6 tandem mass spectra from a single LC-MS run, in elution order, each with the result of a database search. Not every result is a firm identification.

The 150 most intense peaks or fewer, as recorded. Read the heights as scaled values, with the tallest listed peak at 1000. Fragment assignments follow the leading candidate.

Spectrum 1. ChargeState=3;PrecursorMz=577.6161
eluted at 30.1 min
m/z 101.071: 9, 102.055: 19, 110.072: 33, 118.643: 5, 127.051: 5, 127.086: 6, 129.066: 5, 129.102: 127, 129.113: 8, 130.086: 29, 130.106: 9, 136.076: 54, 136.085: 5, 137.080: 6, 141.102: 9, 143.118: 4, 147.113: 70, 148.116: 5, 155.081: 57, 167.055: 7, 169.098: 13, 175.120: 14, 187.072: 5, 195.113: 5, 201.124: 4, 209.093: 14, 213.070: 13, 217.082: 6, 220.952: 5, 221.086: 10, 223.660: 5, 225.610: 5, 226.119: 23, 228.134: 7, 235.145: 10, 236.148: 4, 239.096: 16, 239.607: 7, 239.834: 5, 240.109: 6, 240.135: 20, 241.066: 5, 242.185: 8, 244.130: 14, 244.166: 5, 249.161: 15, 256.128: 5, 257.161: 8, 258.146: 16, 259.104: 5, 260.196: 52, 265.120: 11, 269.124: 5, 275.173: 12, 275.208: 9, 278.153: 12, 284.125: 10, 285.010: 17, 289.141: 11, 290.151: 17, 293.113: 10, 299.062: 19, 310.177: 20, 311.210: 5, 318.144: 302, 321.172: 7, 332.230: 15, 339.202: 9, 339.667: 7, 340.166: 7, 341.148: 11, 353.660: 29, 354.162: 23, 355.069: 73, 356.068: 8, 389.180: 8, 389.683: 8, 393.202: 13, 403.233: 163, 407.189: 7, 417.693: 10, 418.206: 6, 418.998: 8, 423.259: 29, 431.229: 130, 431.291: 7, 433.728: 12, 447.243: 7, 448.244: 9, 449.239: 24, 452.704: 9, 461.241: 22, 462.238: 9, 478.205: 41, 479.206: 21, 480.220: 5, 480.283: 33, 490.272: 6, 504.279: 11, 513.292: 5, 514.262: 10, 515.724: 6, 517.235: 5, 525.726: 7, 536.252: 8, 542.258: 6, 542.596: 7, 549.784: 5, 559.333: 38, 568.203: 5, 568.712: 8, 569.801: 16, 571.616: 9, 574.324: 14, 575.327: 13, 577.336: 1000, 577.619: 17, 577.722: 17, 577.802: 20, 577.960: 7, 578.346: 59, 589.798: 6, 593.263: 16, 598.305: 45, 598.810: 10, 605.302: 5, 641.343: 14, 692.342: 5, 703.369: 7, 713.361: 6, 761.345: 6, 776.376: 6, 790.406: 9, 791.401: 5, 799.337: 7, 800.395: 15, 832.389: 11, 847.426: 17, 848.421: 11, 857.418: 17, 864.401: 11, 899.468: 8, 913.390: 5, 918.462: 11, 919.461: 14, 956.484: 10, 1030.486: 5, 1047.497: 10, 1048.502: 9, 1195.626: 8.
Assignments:
mz,ion
147.113,y1
332.230,y2
504.279,y4
641.343,y5
321.172,y5^2
857.418,y7
956.484,y8
514.262,y9^2
549.784,y10^2
1195.626,y11
598.305,y11^2
244.130,b2
407.189,b3
129.102,y1-18
130.086,y1-17
589.798,y11-17^2
226.119,b2-18
389.180,b3-18
571.616,prec-18^3
577.619,prec^3
102.055,immonium E
110.072,immonium H
136.076,immonium Y
130.106,y1-18 isotope
137.080,immonium Y isotope
148.116,y1 isotope
598.810,y11^2 isotope
Best match: DKYEPAAVSEHGDK[Carbamidomethyl]K [likely] or DKYEPAAVSEHGD[Carbamidomethyl]KK [long shot]

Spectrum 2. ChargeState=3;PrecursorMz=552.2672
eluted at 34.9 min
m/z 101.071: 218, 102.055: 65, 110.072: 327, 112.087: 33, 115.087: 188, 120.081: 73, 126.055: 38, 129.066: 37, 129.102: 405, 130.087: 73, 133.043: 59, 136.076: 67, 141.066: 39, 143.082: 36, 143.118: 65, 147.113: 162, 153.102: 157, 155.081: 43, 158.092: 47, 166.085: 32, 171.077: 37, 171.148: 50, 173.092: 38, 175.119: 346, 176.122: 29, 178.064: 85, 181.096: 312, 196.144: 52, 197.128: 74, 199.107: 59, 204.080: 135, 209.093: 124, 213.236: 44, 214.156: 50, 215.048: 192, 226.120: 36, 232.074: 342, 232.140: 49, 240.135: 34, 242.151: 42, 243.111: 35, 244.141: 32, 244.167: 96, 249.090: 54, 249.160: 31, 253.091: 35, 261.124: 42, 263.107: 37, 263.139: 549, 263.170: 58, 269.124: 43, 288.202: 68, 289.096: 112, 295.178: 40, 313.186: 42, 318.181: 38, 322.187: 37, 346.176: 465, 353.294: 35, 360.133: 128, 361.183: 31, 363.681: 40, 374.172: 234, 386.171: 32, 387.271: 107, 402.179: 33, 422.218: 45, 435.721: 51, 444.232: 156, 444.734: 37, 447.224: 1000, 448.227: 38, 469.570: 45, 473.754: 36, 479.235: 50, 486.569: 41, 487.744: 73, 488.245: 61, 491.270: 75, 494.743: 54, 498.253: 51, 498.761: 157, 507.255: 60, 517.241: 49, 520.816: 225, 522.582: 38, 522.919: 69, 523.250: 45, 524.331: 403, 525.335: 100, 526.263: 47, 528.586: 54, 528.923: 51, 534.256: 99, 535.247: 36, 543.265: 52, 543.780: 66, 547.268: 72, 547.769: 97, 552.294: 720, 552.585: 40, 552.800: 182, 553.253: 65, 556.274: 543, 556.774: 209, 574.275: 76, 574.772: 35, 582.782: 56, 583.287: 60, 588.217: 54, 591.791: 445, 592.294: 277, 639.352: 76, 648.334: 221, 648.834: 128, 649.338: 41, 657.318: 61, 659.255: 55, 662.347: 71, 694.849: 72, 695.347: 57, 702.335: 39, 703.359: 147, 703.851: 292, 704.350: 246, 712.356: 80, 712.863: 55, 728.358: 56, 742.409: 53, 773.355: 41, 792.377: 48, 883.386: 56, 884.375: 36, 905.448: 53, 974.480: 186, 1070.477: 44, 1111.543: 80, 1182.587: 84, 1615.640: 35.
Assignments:
mz,ion
175.119,y1
288.202,y2
387.271,y3
524.331,y4
639.352,y5
974.480,y8
487.744,y8^2
1111.543,y9
556.274,y9^2
1182.587,y10
591.791,y10^2
648.334,y11^2
712.356,y12^2
792.377,y13^2
528.586,y13^3
232.074,b2
360.133,b3
158.092,y1-17
479.235,y8-17^2
547.268,y9-18^2
582.782,y10-18^2
703.359,y12-18^2
703.851,y12-17^2
204.080,a2
313.186,internal QIA
322.187,internal IAH
402.179,internal C[Carbamidomethyl]QI
101.071,immonium Q
110.072,immonium H
112.087,immonium R-17
133.043,immonium C(cam)
176.122,y1 isotope
488.245,y8^2 isotope
525.335,y4 isotope
528.923,y13^3 isotope
547.769,y9-18^2 isotope
556.774,y9^2 isotope
583.287,y10-18^2 isotope
592.294,y10^2 isotope
648.834,y11^2 isotope
649.338,y11^2 2nd isotope
704.350,y12-17^2 isotope
712.863,y12^2 isotope
Best match: AC[Carbamidomethyl]QIAHD[Dehydrated]HTDHVIR [toss-up] or AC[Carbamidomethyl]QIAHDHT[Dehydrated]DHVIR [toss-up]

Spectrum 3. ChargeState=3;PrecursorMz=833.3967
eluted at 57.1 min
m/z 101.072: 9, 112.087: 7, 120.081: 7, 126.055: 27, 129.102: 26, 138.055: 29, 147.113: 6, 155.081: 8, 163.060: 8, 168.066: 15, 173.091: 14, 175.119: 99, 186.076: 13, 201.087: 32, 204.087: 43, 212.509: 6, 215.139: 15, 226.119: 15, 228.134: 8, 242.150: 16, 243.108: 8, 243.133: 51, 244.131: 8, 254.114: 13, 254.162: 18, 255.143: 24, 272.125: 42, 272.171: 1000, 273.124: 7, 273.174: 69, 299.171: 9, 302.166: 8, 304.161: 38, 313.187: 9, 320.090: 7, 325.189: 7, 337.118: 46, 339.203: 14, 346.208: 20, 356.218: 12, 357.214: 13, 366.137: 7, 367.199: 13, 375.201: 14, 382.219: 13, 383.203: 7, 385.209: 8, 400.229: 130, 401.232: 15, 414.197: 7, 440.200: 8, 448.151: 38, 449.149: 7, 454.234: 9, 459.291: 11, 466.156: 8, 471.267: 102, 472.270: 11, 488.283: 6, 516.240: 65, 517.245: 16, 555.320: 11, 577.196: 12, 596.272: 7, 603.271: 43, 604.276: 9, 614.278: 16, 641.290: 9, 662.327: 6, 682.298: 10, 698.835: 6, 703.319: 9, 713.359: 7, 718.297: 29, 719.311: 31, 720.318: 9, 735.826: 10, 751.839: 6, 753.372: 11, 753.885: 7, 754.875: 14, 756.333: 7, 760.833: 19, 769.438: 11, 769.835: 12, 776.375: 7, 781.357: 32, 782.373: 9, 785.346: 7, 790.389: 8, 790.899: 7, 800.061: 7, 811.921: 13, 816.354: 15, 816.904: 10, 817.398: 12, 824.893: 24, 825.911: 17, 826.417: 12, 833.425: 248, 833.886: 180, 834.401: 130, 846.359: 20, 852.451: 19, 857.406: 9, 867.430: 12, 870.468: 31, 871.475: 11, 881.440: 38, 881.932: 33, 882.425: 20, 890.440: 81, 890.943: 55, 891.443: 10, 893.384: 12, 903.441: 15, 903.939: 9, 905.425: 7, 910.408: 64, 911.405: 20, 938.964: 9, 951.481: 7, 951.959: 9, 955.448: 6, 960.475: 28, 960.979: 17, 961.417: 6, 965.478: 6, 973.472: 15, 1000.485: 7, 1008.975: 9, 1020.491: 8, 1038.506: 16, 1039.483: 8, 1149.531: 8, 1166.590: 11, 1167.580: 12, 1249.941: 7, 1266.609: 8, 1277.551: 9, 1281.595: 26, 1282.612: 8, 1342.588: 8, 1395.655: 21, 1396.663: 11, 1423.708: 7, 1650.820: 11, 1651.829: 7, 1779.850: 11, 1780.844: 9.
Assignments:
mz,ion
175.119,y1
272.171,y2
400.229,y3
471.267,y4
719.311,y6
201.087,b2
272.125,b3
385.209,b4
614.278,b6
870.468,b8
1423.708,b14
776.375,b16^2
1650.820,b17
825.911,b17^2
1779.850,b18
890.440,b18^2
938.964,b19^2
254.162,y2-18
255.143,y2-17
382.219,y3-18
383.203,y3-17
454.234,y4-17
254.114,b3-18
367.199,b4-18
596.272,b6-18
852.451,b8-18
816.904,b17-18^2
817.398,b17-17^2
881.440,b18-18^2
173.091,a2
244.131,a3
357.214,a4
155.081,internal PG
226.119,internal QP
228.134,internal LN
243.108,internal NGA
299.171,internal ALN
320.090,internal PC[Trioxidation]A
414.197,internal ALND
448.151,internal PC[Trioxidation]AQ
101.072,immonium Q
112.087,immonium R-17
273.174,y2 isotope
401.232,y3 isotope
472.270,y4 isotope
720.318,y6 isotope
826.417,b17^2 isotope
871.475,b8 isotope
890.943,b18^2 isotope
891.443,b18^2 2nd isotope
1651.829,b17 isotope
1780.844,b18 isotope
Best match: EAALNDKKPGPGMNGAVEPC[Trioxidation]AQPR [toss-up]

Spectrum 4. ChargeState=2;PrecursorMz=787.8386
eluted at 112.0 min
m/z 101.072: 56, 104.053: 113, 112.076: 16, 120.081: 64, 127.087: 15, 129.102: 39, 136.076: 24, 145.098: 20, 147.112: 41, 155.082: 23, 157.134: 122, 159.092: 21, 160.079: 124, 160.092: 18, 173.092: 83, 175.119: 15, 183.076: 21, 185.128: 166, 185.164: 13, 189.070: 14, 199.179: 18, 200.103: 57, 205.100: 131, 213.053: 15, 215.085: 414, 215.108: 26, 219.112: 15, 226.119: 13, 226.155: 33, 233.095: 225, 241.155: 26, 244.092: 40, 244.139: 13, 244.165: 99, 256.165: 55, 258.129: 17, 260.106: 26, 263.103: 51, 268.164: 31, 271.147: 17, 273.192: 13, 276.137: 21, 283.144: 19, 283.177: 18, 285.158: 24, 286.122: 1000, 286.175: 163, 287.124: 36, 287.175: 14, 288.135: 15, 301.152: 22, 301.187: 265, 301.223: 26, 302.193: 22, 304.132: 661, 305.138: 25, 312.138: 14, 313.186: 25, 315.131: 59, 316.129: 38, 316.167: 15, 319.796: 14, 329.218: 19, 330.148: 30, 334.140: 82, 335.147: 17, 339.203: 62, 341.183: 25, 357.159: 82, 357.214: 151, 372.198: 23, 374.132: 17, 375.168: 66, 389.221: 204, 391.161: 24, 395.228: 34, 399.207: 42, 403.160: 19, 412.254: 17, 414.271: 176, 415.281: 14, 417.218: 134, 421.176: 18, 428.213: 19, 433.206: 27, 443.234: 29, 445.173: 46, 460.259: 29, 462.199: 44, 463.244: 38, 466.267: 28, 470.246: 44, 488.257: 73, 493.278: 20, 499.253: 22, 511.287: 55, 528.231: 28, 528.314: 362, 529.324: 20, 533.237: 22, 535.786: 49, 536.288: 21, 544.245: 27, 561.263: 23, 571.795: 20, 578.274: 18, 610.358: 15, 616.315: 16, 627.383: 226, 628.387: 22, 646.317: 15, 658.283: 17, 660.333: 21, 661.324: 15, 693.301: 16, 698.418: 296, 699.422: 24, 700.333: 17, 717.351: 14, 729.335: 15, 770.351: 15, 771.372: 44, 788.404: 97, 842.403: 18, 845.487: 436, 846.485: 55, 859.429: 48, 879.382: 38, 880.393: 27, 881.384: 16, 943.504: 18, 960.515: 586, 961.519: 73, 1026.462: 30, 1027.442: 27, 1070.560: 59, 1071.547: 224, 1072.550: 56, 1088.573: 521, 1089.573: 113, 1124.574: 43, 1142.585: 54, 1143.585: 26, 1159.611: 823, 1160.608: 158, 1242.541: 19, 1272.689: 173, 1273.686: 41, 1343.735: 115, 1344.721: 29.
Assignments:
mz,ion
147.112,y1
463.244,y3
578.274,y4
693.301,y5
879.382,y6
1026.462,y7
263.103,b2
334.140,b3
421.176,b4
129.102,y1-18
316.129,b3-18
403.160,b4-18
101.072,immonium Q
120.081,immonium F
159.092,immonium W
335.147,b3 isotope
880.393,y6 isotope
Best match: [Formyl]-FSASQFWDDC[Carbamidomethyl]RK [long shot]

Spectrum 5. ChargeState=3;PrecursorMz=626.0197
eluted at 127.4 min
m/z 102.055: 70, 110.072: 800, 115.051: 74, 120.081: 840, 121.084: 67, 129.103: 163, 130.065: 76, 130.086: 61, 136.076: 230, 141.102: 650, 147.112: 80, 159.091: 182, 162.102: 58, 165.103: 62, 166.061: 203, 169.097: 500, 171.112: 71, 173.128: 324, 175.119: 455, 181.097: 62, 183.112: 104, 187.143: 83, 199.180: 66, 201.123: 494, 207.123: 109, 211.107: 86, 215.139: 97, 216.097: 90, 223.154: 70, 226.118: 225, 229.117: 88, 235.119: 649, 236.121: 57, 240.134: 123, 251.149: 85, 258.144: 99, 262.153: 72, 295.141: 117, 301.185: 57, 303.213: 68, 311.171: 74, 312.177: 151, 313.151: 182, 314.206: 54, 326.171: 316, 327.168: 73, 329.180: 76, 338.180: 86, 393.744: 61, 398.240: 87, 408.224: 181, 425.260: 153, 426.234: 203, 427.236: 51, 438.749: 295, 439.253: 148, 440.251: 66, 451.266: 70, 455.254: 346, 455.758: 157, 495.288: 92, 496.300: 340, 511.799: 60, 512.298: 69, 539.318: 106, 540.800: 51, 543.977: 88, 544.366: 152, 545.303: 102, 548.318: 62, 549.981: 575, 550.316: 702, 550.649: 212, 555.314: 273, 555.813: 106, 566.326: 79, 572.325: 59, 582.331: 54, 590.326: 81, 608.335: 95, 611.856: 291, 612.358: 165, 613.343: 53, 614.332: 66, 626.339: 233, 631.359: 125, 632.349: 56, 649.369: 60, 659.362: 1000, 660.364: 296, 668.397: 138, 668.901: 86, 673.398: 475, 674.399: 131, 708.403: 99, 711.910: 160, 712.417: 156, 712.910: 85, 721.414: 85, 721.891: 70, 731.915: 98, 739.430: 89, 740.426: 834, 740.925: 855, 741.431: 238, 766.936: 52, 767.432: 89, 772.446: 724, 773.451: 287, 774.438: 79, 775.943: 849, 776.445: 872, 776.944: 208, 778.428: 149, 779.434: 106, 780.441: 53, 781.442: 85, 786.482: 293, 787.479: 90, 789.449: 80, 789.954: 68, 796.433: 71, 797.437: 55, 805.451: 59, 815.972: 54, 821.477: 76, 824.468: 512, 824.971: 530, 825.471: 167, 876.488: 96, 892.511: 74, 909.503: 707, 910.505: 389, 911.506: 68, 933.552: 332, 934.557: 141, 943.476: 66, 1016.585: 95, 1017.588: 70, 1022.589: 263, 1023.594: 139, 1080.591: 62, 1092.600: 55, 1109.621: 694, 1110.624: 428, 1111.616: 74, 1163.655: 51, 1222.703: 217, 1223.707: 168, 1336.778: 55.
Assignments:
mz,ion
175.119,y1
312.177,y2
425.260,y3
496.300,y4
659.362,y5
772.446,y6
909.503,y7
455.254,y7^2
1022.589,y8
511.799,y8^2
1109.621,y9
555.314,y9^2
1222.703,y10
611.856,y10^2
668.397,y11^2
711.910,y12^2
740.426,y13^2
775.943,y14^2
824.468,y15^2
549.981,y15^3
229.117,b2
326.171,b3
767.432,b8
1092.600,y9-17
731.915,y13-17^2
766.936,y14-18^2
211.107,b2-18
201.123,a2
739.430,a8
141.102,internal PA-28
169.097,internal PA
216.097,internal AGS
223.154,internal LH-28
226.118,internal PAG
240.134,internal GSL-18
251.149,internal LH
258.144,internal GSL
313.151,internal PAGS
314.206,internal SLI
329.180,internal AGSL
338.180,internal SLH
426.234,internal PAGSL
451.266,internal ISLH
539.318,internal PAGSLI
110.072,immonium H
136.076,immonium Y
427.236,internal PAGSL isotope
455.758,y7^2 isotope
512.298,y8^2 isotope
550.316,y15^3 isotope
550.649,y15^3 2nd isotope
555.813,y9^2 isotope
612.358,y10^2 isotope
660.364,y5 isotope
668.901,y11^2 isotope
712.417,y12^2 isotope
740.925,y13^2 isotope
741.431,y13^2 2nd isotope
773.451,y6 isotope
776.445,y14^2 isotope
776.944,y14^2 2nd isotope
824.971,y15^2 isotope
825.471,y15^2 2nd isotope
910.505,y7 isotope
911.506,y7 2nd isotope
1023.594,y8 isotope
1110.624,y9 isotope
1223.707,y10 isotope
Best match: [Formyl]-SLPAGSLISLHIYALHR [very likely]

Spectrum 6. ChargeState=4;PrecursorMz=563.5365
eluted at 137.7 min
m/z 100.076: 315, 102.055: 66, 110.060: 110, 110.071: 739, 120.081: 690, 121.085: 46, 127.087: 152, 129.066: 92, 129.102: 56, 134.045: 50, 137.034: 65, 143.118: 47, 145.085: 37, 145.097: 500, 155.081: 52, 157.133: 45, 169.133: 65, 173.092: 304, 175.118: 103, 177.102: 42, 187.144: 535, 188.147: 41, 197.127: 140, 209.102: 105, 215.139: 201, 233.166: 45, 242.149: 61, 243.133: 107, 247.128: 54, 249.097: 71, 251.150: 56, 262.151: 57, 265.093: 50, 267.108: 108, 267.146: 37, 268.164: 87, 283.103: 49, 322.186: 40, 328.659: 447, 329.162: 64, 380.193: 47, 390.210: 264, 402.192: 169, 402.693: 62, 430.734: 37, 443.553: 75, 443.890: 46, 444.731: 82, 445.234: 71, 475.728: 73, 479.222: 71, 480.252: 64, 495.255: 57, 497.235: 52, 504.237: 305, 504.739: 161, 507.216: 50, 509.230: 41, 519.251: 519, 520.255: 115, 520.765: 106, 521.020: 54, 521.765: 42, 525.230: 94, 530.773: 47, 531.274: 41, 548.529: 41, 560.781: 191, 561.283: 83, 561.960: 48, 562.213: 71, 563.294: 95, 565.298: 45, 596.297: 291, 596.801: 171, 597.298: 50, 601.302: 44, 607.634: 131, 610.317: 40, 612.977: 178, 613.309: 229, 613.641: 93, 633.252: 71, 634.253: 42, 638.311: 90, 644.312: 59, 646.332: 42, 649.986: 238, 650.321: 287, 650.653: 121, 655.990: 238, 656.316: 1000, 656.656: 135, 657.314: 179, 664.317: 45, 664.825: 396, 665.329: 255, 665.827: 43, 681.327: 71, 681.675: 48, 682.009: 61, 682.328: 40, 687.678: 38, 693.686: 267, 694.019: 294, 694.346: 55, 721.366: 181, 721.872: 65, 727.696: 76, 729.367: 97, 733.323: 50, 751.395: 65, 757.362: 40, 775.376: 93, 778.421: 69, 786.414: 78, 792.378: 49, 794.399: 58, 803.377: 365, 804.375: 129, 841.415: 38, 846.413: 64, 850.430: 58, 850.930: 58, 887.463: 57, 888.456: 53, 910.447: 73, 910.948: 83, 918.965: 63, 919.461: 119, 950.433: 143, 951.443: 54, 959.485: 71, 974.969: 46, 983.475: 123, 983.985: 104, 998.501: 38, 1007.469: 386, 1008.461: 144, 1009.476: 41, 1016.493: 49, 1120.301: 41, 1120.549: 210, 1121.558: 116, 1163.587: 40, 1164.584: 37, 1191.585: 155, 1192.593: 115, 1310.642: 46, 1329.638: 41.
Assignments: none
Best match: no confident match

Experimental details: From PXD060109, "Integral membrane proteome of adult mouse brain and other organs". The sample analysed here came from Mus musculus. Conditions of this sample: genotype: wild type; material: kidney; extract: integral membrane fraction (carbonate-extracted); time: adult. enzyme=trypsin.